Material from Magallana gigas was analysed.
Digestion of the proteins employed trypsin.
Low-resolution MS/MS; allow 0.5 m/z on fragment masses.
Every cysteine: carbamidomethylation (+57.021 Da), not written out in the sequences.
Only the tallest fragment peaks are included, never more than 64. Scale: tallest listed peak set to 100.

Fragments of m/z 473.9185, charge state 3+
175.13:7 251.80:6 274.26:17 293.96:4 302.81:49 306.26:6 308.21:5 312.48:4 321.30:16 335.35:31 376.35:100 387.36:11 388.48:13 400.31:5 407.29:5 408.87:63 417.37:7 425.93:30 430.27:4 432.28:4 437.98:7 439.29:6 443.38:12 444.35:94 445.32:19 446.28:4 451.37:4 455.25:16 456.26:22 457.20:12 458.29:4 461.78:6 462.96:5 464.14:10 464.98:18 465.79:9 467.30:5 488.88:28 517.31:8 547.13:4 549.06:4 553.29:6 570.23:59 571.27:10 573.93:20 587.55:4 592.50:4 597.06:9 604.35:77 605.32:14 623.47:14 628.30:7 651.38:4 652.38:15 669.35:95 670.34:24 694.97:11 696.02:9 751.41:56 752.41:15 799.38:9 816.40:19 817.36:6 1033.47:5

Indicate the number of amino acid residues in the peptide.
The peptide has 12 residues.

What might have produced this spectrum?
INVNEVFCGLVR, probability 99%

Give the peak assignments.
175.13 (y1); 274.26 (y2); 302.81 (y5^2); 335.35 (b6^2); 376.35 (y6^2); 387.36 (y3); 408.87 (b7^2); 425.93 (y7^2); 444.35 (y4); 445.32 (y4 isotope); 488.88 (b8^2); 517.31 (b9^2); 553.29 (b5-NH3); 570.23 (b5); 571.27 (b5 isotope); 573.93 (b10^2); 597.06 (y10^2); 604.35 (y5); 605.32 (y5 isotope); 623.47 (b11^2); 651.38 (b6-H2O); 652.38 (b6-NH3); 669.35 (b6); 670.34 (b6 isotope); 751.41 (y6); 752.41 (y6 isotope); 799.38 (b7-NH3); 816.40 (b7); 817.36 (b7 isotope); 1033.47 (b9)

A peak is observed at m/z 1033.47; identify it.
It is b9 at m/z 1033.47: the first 9 residues (INVNEVFCG), charge 1+.

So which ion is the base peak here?
The ion y6^2 accounts for m/z 376.35: the last 6 residues (FCGLVR), charge 2+.

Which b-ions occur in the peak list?
b5, b6, b7, b8, b9, b10 and b11.